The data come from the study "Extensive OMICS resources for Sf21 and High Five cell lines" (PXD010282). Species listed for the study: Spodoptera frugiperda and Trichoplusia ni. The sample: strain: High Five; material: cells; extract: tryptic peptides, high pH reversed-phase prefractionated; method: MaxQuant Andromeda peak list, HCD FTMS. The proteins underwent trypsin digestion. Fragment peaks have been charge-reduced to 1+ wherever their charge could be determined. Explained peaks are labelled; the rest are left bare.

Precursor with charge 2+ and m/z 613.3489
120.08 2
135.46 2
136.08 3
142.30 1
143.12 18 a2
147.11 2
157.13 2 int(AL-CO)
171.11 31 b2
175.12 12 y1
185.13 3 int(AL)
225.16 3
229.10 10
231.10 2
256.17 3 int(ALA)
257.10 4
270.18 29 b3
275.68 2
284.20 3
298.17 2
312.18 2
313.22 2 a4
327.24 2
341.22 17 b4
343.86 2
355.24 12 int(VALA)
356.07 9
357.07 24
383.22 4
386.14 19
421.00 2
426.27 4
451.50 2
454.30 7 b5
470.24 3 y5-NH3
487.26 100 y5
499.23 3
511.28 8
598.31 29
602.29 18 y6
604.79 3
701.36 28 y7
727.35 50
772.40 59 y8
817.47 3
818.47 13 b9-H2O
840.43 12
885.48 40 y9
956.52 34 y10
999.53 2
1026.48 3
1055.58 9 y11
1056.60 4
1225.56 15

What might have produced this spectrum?
AVVALAVDPSGAR
Confidence in the match: 99%

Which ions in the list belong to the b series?
b2, b3, b4 and b5.

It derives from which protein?
Gastrulation defective protein 1 homolog isoform X1 (LOC113494463, A0A7E5VJV0, Trichoplusia ni), residues 210 to 222.

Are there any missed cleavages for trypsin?
There are none.